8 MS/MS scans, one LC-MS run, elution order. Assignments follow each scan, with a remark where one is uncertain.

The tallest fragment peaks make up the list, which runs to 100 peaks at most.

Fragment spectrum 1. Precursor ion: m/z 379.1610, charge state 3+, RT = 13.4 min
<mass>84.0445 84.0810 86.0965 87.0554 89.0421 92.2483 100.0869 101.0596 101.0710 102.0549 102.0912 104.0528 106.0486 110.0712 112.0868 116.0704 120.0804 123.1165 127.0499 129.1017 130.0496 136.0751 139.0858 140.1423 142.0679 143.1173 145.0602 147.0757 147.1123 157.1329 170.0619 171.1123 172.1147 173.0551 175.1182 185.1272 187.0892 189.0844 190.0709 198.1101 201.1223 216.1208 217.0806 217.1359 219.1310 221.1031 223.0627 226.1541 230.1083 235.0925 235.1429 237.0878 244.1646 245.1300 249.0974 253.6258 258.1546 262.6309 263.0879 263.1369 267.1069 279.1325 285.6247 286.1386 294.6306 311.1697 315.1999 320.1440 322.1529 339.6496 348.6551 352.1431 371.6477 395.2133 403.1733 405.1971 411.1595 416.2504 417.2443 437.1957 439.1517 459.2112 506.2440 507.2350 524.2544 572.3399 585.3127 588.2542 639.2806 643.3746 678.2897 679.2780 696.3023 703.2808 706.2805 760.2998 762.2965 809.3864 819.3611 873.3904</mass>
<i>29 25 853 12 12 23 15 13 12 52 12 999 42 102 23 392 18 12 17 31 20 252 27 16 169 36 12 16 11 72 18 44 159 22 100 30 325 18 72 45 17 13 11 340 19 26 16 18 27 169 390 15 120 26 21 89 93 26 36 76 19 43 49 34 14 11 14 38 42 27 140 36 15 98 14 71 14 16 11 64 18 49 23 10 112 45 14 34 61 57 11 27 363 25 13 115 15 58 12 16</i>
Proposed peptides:
  MMLGDEHM(ox)R (prob. 90%)
Modified residues: oxidation on M8 | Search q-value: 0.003 | Observed mass: 1134.461 Da
Explained peaks: y(1) +R = 175.1182 | y(2) +M(ox) = 322.1529 | y(3) +H = 459.2112 | y(3)++ = 230.1083 | y(4) +E = 588.2542 | y(4)++ = 294.6306 | y(5) +D = 703.2808 | y(5)++ = 352.1431 | y(6) +G = 760.2998 | y(7) +L = 873.3904 | y(7)++ = 437.1957 | b(2) +MM = 263.0879 | y(2)-CH4SO = 258.1546 | y(3)-CH4SO = 395.2133 | y(3)-CH4SO++ = 198.1101 | y(4)-CH4SO = 524.2544 | y(4)-CH4SO++ = 262.6309 | y(4)-H2O++ = 285.6247 | y(5)-CH4SO = 639.2806 | y(5)-CH4SO++ = 320.1440 | y(6)-CH4SO = 696.3023 | y(6)-H2O++ = 371.6477 | y(7)-CH4SO = 809.3864 | y(7)-CH4SO++ = 405.1971 | a(2) = 235.0925 | LGD internal = 286.1386 | GDEH internal = 439.1517 | immonium E-H2O = 84.0445 | immonium L/I = 86.0965 | immonium E = 102.0549 | immonium M = 104.0528 | immonium H = 110.0712 | immonium R-NH3 = 112.0868

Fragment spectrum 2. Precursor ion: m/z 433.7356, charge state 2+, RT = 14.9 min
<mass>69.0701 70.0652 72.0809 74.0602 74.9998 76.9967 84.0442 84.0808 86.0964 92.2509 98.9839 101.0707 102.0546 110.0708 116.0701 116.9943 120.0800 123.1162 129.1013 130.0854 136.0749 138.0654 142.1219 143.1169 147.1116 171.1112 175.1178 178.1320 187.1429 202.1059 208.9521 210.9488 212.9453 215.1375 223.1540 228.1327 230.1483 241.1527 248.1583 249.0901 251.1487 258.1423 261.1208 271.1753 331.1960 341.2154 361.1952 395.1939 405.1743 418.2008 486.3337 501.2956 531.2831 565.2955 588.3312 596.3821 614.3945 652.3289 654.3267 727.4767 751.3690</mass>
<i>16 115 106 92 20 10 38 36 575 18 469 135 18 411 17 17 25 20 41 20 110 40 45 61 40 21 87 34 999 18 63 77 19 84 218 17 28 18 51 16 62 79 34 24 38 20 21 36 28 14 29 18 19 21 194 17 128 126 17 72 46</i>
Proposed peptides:
  TISGLM(ox)TK (prob. 75%)
Observed mass: 865.457 Da
Explained peaks: y(1) +K = 147.1116 | y(2) +T = 248.1583 | y(3) +M(ox) = 395.1939 | y(5) +GL = 565.2955 | y(6) +S = 652.3289 | b(2) +TI = 215.1375 | y(1)-H2O = 129.1013 | y(1)-NH3 = 130.0854 | y(2)-H2O = 230.1483 | y(3)-CH4SO = 331.1960 | y(5)-CH4SO = 501.2956 | y(6)-CH4SO = 588.3312 | a(1) = 74.0602 | a(2) = 187.1429 | ISG internal = 258.1423 | SGLM(ox) internal = 405.1743 | immonium K-NH3 = 84.0808 | immonium L/I = 86.0964

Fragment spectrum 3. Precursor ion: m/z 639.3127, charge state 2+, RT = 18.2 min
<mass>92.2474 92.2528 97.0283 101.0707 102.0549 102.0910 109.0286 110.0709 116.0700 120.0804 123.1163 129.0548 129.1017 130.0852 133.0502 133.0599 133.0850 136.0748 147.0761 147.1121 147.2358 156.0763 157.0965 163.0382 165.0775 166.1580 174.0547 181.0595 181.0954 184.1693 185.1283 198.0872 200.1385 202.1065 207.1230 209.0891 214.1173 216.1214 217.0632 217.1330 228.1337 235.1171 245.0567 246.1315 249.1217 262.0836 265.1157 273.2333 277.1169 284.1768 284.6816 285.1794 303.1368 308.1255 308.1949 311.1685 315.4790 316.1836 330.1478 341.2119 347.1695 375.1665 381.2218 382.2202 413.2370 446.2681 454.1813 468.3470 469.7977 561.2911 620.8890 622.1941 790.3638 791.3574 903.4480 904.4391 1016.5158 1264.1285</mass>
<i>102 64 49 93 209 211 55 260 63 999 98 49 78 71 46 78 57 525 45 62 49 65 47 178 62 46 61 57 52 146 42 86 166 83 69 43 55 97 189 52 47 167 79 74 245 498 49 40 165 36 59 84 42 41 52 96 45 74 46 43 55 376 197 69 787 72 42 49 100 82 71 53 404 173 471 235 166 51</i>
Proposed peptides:
  M(ox)NIINDDITGR (prob. 99%)
Modified residues: oxidation on M1 | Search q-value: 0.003 | Observed mass: 1276.611 Da
Explained peaks: y(4) = 446.2681 | y(5) +D = 561.2911 | y(7) +ND = 790.3638 | y(8) +I = 903.4480 | b(2) +M(ox)N = 262.0836 | b(3) +I = 375.1665 | y(6)-NH3++ = 330.1478 | b(2)-CH4SO = 198.0872 | b(2)-NH3 = 245.0567 | b(3)-CH4SO = 311.1685 | a(3) = 347.1695

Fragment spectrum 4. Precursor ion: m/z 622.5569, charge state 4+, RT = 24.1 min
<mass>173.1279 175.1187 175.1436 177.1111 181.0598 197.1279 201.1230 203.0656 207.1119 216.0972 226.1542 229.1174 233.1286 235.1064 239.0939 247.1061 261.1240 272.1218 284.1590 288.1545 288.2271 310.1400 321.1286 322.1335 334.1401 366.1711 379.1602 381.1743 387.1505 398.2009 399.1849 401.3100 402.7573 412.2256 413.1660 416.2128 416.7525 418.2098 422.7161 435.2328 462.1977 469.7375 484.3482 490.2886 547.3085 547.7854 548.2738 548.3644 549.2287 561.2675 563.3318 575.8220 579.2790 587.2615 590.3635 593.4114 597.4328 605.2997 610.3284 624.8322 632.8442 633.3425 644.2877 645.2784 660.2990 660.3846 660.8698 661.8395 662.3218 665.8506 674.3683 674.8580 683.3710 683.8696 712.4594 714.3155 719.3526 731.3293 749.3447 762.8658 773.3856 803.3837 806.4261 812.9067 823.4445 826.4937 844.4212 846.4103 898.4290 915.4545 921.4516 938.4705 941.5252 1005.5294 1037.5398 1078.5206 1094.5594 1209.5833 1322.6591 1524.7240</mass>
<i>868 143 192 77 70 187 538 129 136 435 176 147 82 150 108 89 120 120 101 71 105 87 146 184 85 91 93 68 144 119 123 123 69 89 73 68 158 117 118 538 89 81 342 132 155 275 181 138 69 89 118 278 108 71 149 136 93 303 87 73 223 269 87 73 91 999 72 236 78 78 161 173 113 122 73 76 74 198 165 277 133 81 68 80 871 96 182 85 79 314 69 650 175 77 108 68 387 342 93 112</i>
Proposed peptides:
  SLSQYTSPVSDLDGVDYPKPYR (prob. 99%)
Modified residues: none | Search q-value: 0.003 | Observed mass: 2486.198 Da
Explained peaks: y(1) +R = 175.1187 | y(3) +PY = 435.2328 | y(4) +K = 563.3318 | y(5) +P = 660.3846 | y(6) +Y = 823.4445 | y(6)++ = 412.2256 | y(7) +D = 938.4705 | y(7)++ = 469.7375 | y(8) +V = 1037.5398 | y(9) +G = 1094.5594 | y(9)++ = 547.7854 | y(10) +D = 1209.5833 | y(10)++ = 605.2997 | y(11) +L = 1322.6591 | y(11)++ = 661.8395 | y(12)++ +D = 719.3526 | y(13) +S = 1524.7240 | y(13)++ = 762.8658 | b(2) +SL = 201.1230 | b(3) +S = 288.1545 | b(4) +Q = 416.2128 | b(5) +Y = 579.2790 | y(3)-NH3 = 418.2098 | y(6)-NH3 = 806.4261 | y(7)-NH3 = 921.4516 | b(4)-H2O = 398.2009 | b(4)-NH3 = 399.1849 | b(5)-H2O = 561.2675 | b(7)-H2O = 749.3447 | a(2) = 173.1279 | PV internal = 197.1279 | SD internal = 203.0656 | SQ internal = 216.0972 | PK internal = 226.1542 | DL internal = 229.1174 | YP-CO internal = 233.1286 | YP internal = 261.1240 | DGV internal = 272.1218 | SPV internal = 284.1590 | SQY internal = 379.1602 | DGVD internal = 387.1505

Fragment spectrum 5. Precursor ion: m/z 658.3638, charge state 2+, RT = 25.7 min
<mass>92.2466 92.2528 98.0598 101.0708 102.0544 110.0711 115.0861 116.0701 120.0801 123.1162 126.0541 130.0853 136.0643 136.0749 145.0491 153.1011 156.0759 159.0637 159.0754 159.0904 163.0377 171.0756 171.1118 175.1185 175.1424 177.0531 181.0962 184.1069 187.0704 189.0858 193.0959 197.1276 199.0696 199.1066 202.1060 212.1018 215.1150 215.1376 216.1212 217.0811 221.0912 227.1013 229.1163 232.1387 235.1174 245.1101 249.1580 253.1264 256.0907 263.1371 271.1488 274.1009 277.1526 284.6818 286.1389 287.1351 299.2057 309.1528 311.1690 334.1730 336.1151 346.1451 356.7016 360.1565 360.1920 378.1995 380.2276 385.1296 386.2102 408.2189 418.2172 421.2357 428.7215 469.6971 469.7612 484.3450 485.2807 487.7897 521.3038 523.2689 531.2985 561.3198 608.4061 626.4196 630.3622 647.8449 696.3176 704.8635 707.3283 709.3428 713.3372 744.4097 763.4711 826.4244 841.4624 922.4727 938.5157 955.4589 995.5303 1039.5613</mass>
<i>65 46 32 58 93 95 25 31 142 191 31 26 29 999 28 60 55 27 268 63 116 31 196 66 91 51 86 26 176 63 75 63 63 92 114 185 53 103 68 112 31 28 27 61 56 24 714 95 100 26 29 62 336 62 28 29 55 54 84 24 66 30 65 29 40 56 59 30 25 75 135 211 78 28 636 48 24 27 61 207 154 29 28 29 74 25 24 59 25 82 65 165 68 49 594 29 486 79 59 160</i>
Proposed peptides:
  YLTPPNVIWGR (prob. 99%)
Modified residues: none | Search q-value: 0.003 | Observed mass: 1314.713 Da
Explained peaks: y(1) +R = 175.1185 | y(2) +G = 232.1387 | y(3) +W = 418.2172 | y(4) +I = 531.2985 | y(5) +V = 630.3622 | y(6) +N = 744.4097 | y(7) +P = 841.4624 | y(7)++ = 421.2357 | y(8) +P = 938.5157 | y(8)++ = 469.7612 | y(9) +T = 1039.5613 | b(2) +YL = 277.1526 | b(3) +T = 378.1995 | y(2)-NH3 = 215.1150 | b(3)-H2O = 360.1920 | a(2) = 249.1580 | TP-CO internal = 171.1118 | TP-H2O internal = 181.0962 | PN-CO internal = 184.1069 | LT-H2O internal = 197.1276 | TP internal = 199.1066 | PN internal = 212.1018 | LT internal = 215.1376 | PPN internal = 309.1528 | PNV internal = 311.1690 | PPNV internal = 408.2189 | PPNVI internal = 521.3038 | immonium Y = 136.0749 | immonium W = 159.0904

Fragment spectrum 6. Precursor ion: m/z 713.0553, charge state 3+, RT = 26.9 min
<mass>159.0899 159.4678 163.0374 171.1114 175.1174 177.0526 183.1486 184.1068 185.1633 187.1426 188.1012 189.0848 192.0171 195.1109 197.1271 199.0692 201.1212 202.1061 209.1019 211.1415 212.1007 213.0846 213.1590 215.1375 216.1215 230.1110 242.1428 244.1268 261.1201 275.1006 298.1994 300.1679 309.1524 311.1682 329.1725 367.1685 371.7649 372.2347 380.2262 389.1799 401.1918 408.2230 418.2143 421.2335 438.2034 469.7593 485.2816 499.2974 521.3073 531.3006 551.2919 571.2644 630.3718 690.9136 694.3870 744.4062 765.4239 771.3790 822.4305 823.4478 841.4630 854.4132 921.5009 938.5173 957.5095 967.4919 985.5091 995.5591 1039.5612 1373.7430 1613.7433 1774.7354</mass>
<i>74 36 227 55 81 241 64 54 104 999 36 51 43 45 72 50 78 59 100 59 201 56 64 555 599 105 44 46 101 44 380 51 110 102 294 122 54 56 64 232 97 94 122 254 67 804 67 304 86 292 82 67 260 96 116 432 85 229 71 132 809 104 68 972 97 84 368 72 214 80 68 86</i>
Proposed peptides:
  TLISAAHAGYLTPPNVIWGR (prob. 99%)
Modified residues: none | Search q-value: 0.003 | Observed mass: 2136.144 Da
Explained peaks: y(1) +R = 175.1174 | y(3) +WG = 418.2143 | y(4) +I = 531.3006 | y(5) +V = 630.3718 | y(6) +N = 744.4062 | y(7) +P = 841.4630 | y(7)++ = 421.2335 | y(8) +P = 938.5173 | y(8)++ = 469.7593 | y(9) +T = 1039.5612 | b(2) +TL = 215.1375 | b(7) = 694.3870 | b(8) +A = 765.4239 | b(9) +G = 822.4305 | b(10) +Y = 985.5091 | y(3)-NH3 = 401.1918 | y(8)-NH3 = 921.5009 | b(2)-H2O = 197.1271 | b(10)-H2O = 967.4919 | a(2) = 187.1426 | a(10) = 957.5095 | PN-CO internal = 184.1068 | VI-CO internal = 185.1633 | PP internal = 195.1109 | IS internal = 201.1212 | AH internal = 209.1019 | PN internal = 212.1007 | VI internal = 213.1590 | SAA internal = 230.1110 | IW internal = 300.1679 | PPN internal = 309.1524 | PNV internal = 311.1682 | SAAH internal = 367.1685 | PPNV internal = 408.2230 | PPNVI internal = 521.3073 | immonium W = 159.0899

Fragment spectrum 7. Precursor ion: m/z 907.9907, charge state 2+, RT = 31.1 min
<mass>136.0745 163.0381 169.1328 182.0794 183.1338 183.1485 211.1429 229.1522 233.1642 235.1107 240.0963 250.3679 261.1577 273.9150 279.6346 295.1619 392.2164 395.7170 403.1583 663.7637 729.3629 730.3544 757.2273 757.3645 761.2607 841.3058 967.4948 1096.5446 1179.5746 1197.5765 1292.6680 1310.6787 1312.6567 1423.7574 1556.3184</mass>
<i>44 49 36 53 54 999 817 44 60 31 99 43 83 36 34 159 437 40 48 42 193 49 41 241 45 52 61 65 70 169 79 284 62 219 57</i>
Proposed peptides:
  LFSTGNHPIETLLPLY (prob. 99%)
Modified residues: none | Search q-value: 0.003 | Observed mass: 1813.967 Da
Explained peaks: y(1) +Y = 182.0794 | y(2) +L = 295.1619 | y(3) +P = 392.2164 | b(2) +LF = 261.1577 | b(7) = 757.3645 | b(9) +PI = 967.4948 | b(10) +E = 1096.5446 | b(11) +T = 1197.5765 | b(12) +L = 1310.6787 | b(13) +L = 1423.7574 | b(11)-H2O = 1179.5746 | b(12)-H2O = 1292.6680 | a(2) = 233.1642 | a(7) = 729.3629 | PI-CO internal = 183.1485 | PI internal = 211.1429 | immonium Y = 136.0745

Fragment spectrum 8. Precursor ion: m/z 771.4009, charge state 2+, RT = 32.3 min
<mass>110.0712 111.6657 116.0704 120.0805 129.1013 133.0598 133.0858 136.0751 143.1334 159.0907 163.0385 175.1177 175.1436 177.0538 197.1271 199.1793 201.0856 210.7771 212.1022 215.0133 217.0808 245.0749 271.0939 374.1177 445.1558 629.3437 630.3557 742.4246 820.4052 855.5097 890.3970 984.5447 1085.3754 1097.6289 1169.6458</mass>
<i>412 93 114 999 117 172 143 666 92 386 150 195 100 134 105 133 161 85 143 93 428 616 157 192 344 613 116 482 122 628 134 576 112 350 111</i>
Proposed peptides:
  N(deam)EEALELLFGHLR (prob. 98%)
Modified residues: deamidation on N1 | Observed mass: 1540.787 Da
Explained peaks: y(1) +R = 175.1177 | y(5) = 629.3437 | y(6) +L = 742.4246 | y(7) +L = 855.5097 | y(8) +E = 984.5447 | y(9) +L = 1097.6289 | b(2) +N(deam)E = 245.0749 | b(3) +E = 374.1177 | b(4) +A = 445.1558 | a(2) = 217.0808 | EA internal = 201.0856 | immonium H = 110.0712 | immonium F = 120.0805

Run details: For digestion, trypsin was used. Ion dissociation was performed by HCD.